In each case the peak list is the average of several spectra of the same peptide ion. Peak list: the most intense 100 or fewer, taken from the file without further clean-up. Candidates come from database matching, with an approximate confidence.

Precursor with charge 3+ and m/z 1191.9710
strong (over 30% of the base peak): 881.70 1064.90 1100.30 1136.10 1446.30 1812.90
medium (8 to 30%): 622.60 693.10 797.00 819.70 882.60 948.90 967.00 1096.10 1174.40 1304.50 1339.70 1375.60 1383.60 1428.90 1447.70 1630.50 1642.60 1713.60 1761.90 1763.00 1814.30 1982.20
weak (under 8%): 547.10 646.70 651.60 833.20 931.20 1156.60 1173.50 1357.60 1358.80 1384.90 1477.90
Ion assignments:
y15: 1383.60
y18^2+ +API: 833.20
y19 +P: 1761.90
y19^2+: 881.70
y20^2+ +V: 931.20
y21^2+ +A: 967.00
y23^2+ +PV: 1064.90
y24^2+ +A: 1100.30
y25^2+ +A: 1136.10
b13: 1304.50
b14 +A: 1375.60
b15 +A: 1446.30
b17 +PV: 1642.60
b18 +A: 1713.60
b19 +V: 1812.90
b23^2+: 1096.10
b35^2+: 1630.50
b12-18: 1173.50
b12-17: 1174.40
b14-18: 1357.60
y19 isotope: 1763.00
Rank 1: STVNQIM[Oxidation]SGGEALAAPVAVPAPIPAPVAEPAPPAAPAK (confidence 0.90)
Mods: oxidation on M7
Monoisotopic mass: 3572.8913 Da
Matched intensity: 78%
Bonds covered: 9 of 37
Protein match: Actin cytoskeleton-regulatory complex protein sla1 (sla1, O13736)
Position in protein: 874-911

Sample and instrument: Species: Schizosaccharomyces pombe. How were the ions fragmented? By CID. Low-resolution MS/MS; allow 0.5 m/z on fragment masses.